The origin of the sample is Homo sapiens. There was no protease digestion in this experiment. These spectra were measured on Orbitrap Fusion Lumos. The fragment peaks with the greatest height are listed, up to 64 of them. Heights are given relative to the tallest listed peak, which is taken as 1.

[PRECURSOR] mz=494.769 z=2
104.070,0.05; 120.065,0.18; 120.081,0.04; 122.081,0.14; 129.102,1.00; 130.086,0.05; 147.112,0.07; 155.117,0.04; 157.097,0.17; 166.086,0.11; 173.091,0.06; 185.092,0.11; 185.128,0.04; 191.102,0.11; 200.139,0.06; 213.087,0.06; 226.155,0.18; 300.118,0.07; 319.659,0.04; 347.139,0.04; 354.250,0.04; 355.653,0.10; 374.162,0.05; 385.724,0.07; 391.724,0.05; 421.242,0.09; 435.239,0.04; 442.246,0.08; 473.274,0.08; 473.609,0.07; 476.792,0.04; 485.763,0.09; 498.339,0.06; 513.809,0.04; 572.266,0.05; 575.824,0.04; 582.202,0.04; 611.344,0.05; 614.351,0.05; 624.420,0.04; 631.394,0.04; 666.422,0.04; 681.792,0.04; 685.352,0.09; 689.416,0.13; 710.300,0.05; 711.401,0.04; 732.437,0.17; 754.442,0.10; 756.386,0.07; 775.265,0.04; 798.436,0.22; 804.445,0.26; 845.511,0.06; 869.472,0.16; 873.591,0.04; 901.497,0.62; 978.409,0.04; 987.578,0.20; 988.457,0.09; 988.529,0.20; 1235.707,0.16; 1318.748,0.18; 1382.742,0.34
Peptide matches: {"SPDGSKILAT": 0.99}
Chemical formula: C42H73N11O16
Monoisotopic mass: 987.5237 Da
Explained intensity: 37%
Bonds covered: 7 of 9
Protein's organism: Homo sapiens
Precursor neutral mass: 987.523 Da
Residues whose order the peaks leave open: G4-K6
Ion assignments:
104.070,0.05 <none>; 120.065,0.18 <y1>; 120.081,0.04 <none>; 122.081,0.14 <none>; 129.102,1.00 <none>; 130.086,0.05 <none>; 147.112,0.07 <none>; 155.117,0.04 <none>; 157.097,0.17 <a2>; 166.086,0.11 <none>; 173.091,0.06 <y2-H2O>; 185.092,0.11 <b2>; 185.128,0.04 <none>; 191.102,0.11 <y2>; 200.139,0.06 <none>; 213.087,0.06 <none>; 226.155,0.18 <none>; 300.118,0.07 <b3>; 319.659,0.04 <none>; 347.139,0.04 <none>; 354.250,0.04 <none>; 355.653,0.10 <none>; 374.162,0.05 <none>; 385.724,0.07 <none>; 391.724,0.05 <none>; 421.242,0.09 <none>; 435.239,0.04 <b9++>; 442.246,0.08 <y9-H2O++>; 473.274,0.08 <none>; 473.609,0.07 <none>; 476.792,0.04 <none>; 485.763,0.09 <p-H2O++>; 498.339,0.06 <none>; 513.809,0.04 <none>; 572.266,0.05 <b6>; 575.824,0.04 <none>; 582.202,0.04 <none>; 611.344,0.05 <none>; 614.351,0.05 <none>; 624.420,0.04 <none>; 631.394,0.04 <none>; 666.422,0.04 <none>; 681.792,0.04 <none>; 685.352,0.09 <b7>; 689.416,0.13 <y7>; 710.300,0.05 <none>; 711.401,0.04 <none>; 732.437,0.17 <none>; 754.442,0.10 <none>; 756.386,0.07 <none>; 775.265,0.04 <none>; 798.436,0.22 <b8>; 804.445,0.26 <y8>; 845.511,0.06 <none>; 869.472,0.16 <b9>; 873.591,0.04 <none>; 901.497,0.62 <y9>; 978.409,0.04 <none>; 987.578,0.20 <none>; 988.457,0.09 <none>; 988.529,0.20 <p>; 1235.707,0.16 <none>; 1318.748,0.18 <none>; 1382.742,0.34 <none>